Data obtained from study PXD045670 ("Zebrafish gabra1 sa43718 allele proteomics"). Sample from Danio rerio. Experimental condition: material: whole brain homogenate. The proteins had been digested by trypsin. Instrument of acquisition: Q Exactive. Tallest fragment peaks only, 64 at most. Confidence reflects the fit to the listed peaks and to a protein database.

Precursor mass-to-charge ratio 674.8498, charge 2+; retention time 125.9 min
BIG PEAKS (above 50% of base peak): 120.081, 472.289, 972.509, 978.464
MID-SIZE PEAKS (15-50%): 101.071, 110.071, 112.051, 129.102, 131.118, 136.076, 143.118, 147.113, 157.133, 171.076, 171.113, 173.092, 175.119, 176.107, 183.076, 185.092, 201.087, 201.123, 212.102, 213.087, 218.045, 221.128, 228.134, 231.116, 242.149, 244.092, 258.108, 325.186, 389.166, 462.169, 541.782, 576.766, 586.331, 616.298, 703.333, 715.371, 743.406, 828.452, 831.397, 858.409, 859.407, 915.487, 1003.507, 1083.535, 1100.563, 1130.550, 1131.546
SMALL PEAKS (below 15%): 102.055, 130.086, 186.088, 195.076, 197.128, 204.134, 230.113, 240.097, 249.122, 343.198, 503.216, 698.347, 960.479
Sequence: FTQGSLENPSIR (99%)
Mods: none; Precursor mass error: +5.0 ppm; Explained intensity: 35%; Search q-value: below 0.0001; Protein: Nectin cell adhesion molecule 3 (pvrl2l, A0AB13A9R8); Taxon: Danio rerio; Order not shown by the fragments: F1-T2, P9-I11
Identified fragments:
175.12: y1
472.29: y4
586.33: y5
715.37: y6
828.45: y7
915.49: y8
972.51: y9
1100.56: y10
249.12: b2
698.35: y6-NH3
1083.54: y10-NH3
541.78: y10-H2O²⁺
221.13: a2
101.07: immonium Q
102.06: immonium E
120.08: immonium F